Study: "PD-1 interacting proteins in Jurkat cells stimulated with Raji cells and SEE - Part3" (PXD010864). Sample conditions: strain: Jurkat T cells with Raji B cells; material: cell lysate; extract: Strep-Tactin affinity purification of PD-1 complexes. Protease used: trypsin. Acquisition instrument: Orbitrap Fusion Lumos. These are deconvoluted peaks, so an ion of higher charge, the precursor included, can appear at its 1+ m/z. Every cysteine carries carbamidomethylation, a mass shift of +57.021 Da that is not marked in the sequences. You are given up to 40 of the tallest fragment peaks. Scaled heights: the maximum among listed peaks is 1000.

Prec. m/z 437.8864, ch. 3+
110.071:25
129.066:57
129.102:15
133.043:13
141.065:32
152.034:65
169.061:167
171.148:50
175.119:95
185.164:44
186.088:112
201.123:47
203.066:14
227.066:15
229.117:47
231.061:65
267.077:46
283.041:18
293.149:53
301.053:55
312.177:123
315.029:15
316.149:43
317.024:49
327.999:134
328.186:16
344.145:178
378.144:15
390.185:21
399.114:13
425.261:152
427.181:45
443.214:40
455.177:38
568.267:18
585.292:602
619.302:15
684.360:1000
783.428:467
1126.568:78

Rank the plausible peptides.
- GQDDLVVCLHR	firm, 99%

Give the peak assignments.
- 175.119: y1
- 312.177: y2
- 425.261: y3
- 585.292: y4
- 293.149: y4^2+
- 684.360: y5
- 783.428: y6
- 1126.568: y9
- 186.088: b2
- 568.267: y4-17
- 619.302: y10-17^2+
- 169.061: b2-17
- 399.114: b4-17
- 201.123: DL-28 internal
- 203.066: DD-28 internal
- 229.117: DL internal
- 231.061: DD internal
- 328.186: DLV internal
- 344.145: DDL internal
- 443.214: DDLV internal
- 110.071: immonium H
- 133.043: immonium C(cam)

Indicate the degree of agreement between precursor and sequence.
The mass error is -2.1 ppm, as the calculated m/z is 437.8873.

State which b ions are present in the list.
b2.